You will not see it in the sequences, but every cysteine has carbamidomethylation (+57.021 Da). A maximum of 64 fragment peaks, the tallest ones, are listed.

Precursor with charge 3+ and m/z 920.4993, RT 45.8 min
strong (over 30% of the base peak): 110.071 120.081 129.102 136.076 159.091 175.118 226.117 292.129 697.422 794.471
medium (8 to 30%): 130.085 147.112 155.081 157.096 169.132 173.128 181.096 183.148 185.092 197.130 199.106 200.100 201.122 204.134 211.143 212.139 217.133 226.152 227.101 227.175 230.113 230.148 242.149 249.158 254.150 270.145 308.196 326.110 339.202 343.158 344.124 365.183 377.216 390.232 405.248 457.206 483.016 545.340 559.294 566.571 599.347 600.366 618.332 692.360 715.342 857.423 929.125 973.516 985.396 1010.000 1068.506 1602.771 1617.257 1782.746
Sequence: YQTKPQLFGGDIKDGGLFPPPLSVGK, fairly high
Mass error: +2.4 ppm
Share of listed intensity explained: 42%
Precursor neutral mass: 2758.476 Da
Order taken from the database: Y1-Q2, T3-F18, P21-L22, S23-V24
Fragment ions: 147.112: y1; 204.134: y2; 390.232: y4; 600.366: y6; 697.422: y7; 794.471: y8; 292.129: b2; 129.102: y1-18; 130.085: y1-17; 365.183: a3; 308.196: internal PPL; 339.202: internal PQL; 343.158: internal GGDI; 405.248: internal PPPL; 120.081: imm. F; 136.076: imm. Y

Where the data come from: Method used for fragmentation: HCD. Origin: chemical peptide synthesis.